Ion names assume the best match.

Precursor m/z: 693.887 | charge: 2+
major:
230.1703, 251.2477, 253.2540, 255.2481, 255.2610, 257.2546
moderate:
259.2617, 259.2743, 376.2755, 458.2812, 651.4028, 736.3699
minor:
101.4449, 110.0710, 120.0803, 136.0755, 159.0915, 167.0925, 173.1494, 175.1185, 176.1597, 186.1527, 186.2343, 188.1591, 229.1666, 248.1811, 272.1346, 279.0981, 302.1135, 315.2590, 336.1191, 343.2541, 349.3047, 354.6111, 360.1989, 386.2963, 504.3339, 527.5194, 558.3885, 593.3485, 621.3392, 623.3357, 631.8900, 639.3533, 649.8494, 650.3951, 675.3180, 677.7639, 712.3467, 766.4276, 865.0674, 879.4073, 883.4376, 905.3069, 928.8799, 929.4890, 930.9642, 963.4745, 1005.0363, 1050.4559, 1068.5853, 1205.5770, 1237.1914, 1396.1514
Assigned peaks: 120.0803 = F immonium, 136.0755 = Y immonium, 230.1703 = whole tag, 315.2590 = a(1), 343.2541 = b(1), 376.2755 = y(1), 458.2812 = b(2), 504.3339 = y(2), 593.3485 = a(3), 621.3392 = b(3), 651.4028 = y(3), 736.3699 = b(4), 766.4276 = y(4), 883.4376 = b(5), 929.4890 = y(5)
Peptide call: (+229.16)-LDYN(+0.98)FQK(+229.16) (confidence 0.99)
Modified residues: a TMT 6/10/11-plex tag on the N-terminus, deamidation on N4 and a TMT 6/10/11-plex tag on K7
Calculated mass: 1385.7597 Da
Share of listed intensity explained: 26%
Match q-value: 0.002
From protein: Vitellogenin domain-containing protein (MGAL_10B068583, A0A8B6DJL7)
Protein's organism: Mytilus galloprovincialis
Stretches of unproven order: none

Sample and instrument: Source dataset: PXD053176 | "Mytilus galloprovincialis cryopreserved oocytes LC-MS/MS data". The sample was prepared from Mytilus galloprovincialis. Recorded for this sample: material: oocytes; multiplexed conditions: seawater control, DMSO 1.5 M, ethylene glycol 1.5 M, each cryoprotectant with flash freezing or monitored slow freezing; fraction: 4. Proteolysis: trypsin. Note that the instrument was LTQ Orbitrap Elite.